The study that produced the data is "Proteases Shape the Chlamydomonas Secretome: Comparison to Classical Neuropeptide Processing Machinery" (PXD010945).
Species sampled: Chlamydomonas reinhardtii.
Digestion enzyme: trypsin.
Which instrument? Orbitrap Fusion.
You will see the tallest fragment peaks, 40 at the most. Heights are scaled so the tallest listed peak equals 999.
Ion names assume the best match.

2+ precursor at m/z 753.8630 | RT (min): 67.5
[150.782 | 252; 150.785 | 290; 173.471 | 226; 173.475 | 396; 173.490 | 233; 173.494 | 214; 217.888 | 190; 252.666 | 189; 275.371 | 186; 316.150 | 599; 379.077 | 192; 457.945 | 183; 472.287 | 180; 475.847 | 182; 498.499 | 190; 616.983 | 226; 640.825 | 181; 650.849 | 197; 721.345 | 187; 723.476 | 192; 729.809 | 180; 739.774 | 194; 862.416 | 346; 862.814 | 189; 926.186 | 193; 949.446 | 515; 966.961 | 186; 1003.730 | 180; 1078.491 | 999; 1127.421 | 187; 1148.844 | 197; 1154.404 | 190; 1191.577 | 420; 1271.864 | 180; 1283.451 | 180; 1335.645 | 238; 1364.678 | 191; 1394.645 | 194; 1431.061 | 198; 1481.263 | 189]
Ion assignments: 862.416 y(8) | 949.446 y(9) +S | 1078.491 y(10) +E | 1191.577 y(11) +L | 316.150 b(3) +SDI
Hits:
* SDILESSDEVDAVK	90%
Error: +1.2 ppm
Intensity explained: 29%
Bond coverage: 4 of 13
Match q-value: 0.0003
Taxon: Chlamydomonas reinhardtii
Observed mass: 1505.711 Da
Order not shown by the fragments: S1-I3, S7-K14